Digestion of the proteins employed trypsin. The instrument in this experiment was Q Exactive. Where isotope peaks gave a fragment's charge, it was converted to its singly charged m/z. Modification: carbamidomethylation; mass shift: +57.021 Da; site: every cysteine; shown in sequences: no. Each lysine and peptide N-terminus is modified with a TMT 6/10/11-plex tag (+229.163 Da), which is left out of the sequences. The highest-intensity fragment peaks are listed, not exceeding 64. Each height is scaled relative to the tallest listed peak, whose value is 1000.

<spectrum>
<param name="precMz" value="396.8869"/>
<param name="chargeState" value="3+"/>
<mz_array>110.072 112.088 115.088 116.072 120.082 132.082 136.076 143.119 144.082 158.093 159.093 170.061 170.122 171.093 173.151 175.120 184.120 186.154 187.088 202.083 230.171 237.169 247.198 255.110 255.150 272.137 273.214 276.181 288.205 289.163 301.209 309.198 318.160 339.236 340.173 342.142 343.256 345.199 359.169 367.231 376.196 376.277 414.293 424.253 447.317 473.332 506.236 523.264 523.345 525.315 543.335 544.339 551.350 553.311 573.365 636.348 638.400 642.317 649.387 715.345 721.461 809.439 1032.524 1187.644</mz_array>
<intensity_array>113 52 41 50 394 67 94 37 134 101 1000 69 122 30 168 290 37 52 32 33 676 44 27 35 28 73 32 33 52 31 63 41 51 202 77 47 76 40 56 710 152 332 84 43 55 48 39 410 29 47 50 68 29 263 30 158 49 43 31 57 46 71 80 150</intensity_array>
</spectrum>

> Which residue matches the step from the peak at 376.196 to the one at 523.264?
That is a gap of 147.068, so it matches phenylalanine (F) (residue mass 147.068).

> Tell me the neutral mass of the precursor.
Using (m/z − 1.00728) × 3, the mass is 1187.639 Da.

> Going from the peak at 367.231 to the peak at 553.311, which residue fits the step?
The observed gap, 186.080, agrees with the residue mass of tryptophan (W), 186.079.

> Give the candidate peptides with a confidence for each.
HWLFSNR
Confidence in the match: almost certain
Competing matches: none

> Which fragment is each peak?
175.12: y1, 289.16: y2, 376.20: y3, 523.26: y4, 636.35: y5, 367.23: b1, 184.12: b1(2+), 553.31: b2, 158.09: y1-17, 272.14: y2-17, 359.17: y3-17, 506.24: y4-17, 339.24: a1, 525.32: a2, 638.40: a3, 202.08: int. SN, 110.07: Imm-H, 112.09: Imm-R-17, 120.08: Imm-F, 159.09: Imm-W, 230.17: whole tag

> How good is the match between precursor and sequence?
Using the theoretical m/z of 396.8874, one obtains an error of -1.2 ppm.

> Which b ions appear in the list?
b1 and b2.

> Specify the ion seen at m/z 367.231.
The ion b1 accounts for m/z 367.231: the first residue (H), charge 1+.

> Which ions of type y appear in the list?
y1, y2, y3, y4 and y5.